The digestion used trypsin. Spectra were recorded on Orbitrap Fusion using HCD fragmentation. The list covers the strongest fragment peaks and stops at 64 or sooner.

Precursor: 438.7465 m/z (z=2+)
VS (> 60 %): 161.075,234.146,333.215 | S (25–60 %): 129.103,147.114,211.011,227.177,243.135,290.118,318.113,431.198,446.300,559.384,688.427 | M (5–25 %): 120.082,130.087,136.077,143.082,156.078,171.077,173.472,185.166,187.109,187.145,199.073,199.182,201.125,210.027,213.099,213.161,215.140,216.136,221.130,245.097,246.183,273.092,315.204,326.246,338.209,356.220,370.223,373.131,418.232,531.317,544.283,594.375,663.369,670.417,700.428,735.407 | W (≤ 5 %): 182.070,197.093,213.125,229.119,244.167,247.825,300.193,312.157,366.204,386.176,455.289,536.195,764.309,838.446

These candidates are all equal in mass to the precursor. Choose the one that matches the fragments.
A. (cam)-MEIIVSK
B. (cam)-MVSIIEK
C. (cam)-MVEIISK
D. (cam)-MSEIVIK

The answer is (cam)-MEIIVSK, option A.

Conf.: highly likely, 90%
Matched peaks:
a1: 161.075
y2: 234.146
y3: 333.215
y5: 559.384
a2: 290.118
b2: 318.113
y4: 446.300
y6: 688.427
y1-H2O: 129.103
y1: 147.114
int II: 227.177
b3: 431.198
int EI: 243.135
int EII: 356.220
int II-CO: 199.182
y2-H2O: 216.136
y1-NH3: 130.087
y4-NH3++: 215.140
int IV-CO: 185.166
y6-H2O: 670.417
int EII-H2O: 338.209
int IIV: 326.246
int VS: 187.109
int IV: 213.161
b4: 544.283
y3-H2O: 315.204
int EIIV: 455.289
int IVS: 300.193